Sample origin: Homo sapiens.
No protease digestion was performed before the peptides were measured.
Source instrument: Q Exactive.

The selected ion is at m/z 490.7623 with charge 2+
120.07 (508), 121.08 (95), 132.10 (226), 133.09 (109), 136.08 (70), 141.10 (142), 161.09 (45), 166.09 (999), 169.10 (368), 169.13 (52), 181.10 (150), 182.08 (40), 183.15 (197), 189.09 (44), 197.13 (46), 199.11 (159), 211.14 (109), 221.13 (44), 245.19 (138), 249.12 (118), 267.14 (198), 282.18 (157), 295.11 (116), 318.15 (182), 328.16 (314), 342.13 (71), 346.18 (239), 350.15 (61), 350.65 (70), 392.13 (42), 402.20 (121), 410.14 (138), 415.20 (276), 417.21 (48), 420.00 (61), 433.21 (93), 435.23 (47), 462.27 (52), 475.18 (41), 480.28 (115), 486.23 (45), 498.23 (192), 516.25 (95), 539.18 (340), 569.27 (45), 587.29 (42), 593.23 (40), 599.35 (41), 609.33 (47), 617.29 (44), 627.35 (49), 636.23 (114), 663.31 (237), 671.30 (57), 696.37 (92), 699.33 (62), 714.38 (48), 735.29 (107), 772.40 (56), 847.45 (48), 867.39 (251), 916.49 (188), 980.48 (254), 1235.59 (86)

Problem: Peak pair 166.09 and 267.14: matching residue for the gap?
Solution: The match is threonine (T): gap 101.05, residue mass 101.05.

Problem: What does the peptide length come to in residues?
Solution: 9 residues.

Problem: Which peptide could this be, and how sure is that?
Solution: APIPTFSTF
How sure: 99%

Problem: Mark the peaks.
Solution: 141.10 a2; 166.09 y1; 169.10 b2; 249.12 y2-H2O; 267.14 y2; 282.18 b3; 328.16 internal PTF-H2O; 346.18 internal PTF; 433.21 internal PTFS; 462.27 b5-H2O; 480.28 b5; 599.35 a6; 627.35 b6; 696.37 b7-H2O; 699.33 y6; 714.38 b7